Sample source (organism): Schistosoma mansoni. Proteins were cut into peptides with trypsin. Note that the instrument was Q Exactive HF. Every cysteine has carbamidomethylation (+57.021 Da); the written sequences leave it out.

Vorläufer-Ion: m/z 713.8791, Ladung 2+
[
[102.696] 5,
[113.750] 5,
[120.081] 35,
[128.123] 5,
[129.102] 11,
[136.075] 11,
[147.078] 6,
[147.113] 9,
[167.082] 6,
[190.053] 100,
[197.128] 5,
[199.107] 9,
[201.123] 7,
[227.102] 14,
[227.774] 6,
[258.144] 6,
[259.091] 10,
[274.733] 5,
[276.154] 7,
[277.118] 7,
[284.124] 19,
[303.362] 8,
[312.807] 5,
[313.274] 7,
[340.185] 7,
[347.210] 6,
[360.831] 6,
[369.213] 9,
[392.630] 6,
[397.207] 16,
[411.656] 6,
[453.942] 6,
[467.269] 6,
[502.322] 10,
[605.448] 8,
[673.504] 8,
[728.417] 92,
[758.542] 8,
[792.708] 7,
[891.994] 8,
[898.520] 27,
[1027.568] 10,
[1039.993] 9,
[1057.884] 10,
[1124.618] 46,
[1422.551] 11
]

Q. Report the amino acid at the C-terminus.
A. K, that is, lysine.

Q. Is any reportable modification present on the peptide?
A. Yes, namely acetylation on the N-terminus and oxidation on M1.

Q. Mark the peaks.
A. 147.113 y1+; 276.154 y2+; 502.322 y4+; 728.417 y6+; 898.520 y8+; 1027.568 y9+; 1124.618 y10+; 190.053 b1+; 129.102 y1-H2O+; 258.144 y2-H2O+; 199.107 internal-PE-CO; 227.102 internal-PE; 284.124 internal-PEG; 340.185 internal-IPE; 397.207 internal-IPEG

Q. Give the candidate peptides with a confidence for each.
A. [+42.0106]-M[+15.9949]IPEGLPELLEK
Probability correct: 0.99